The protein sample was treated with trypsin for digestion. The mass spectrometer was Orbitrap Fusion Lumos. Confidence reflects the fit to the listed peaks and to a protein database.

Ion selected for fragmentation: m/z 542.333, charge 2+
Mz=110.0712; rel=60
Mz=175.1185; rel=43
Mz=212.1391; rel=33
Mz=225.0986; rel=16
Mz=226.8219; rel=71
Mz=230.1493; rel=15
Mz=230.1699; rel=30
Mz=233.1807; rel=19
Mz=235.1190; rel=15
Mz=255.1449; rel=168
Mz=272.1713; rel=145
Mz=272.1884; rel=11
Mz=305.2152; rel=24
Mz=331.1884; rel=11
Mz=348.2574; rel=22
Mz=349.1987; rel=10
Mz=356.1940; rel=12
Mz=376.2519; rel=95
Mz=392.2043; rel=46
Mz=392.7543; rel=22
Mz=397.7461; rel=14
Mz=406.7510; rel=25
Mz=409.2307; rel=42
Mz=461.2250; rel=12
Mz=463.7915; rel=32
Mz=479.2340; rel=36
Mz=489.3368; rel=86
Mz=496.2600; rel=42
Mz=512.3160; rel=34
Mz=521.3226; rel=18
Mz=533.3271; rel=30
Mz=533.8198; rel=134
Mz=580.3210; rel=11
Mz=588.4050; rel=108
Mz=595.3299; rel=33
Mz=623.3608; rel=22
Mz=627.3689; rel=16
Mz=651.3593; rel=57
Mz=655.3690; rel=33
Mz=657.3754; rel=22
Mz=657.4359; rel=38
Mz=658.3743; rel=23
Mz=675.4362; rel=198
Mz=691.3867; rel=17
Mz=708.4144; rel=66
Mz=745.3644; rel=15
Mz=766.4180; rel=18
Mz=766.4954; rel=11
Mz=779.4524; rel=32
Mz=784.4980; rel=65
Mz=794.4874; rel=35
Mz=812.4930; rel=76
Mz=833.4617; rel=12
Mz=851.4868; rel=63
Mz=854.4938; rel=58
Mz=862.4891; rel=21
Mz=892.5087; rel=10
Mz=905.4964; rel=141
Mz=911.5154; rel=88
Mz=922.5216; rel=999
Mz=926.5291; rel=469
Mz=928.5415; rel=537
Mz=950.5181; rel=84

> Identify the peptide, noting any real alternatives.
1) [+304.2071]-ALVSHPR - secure

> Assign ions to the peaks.
y1 175.1185
y2 272.1713
y3 409.2307
y4 496.2600
y5 595.3299
y6 708.4144
b1 376.2519
b2 489.3368
b3 588.4050
b4 675.4362
b5 812.4930
b5 2+ 406.7510
y2-NH3 255.1449
y3-NH3 392.2043
y4-NH3 479.2340
y6-NH3 691.3867
b5-H2O 794.4874
b5-H2O 2+ 397.7461
a1 348.2574
a5 784.4980
precursor-H2O 2+ 533.3271
precursor-NH3 2+ 533.8198
immonium H 110.0712
cleaved tag 305.2152

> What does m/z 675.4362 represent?
The peak at m/z 675.4362 belongs to b4, i.e. the first 4 residues (ALVS), charge 1+.

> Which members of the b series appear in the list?
b1, b2, b3, b4 and b5.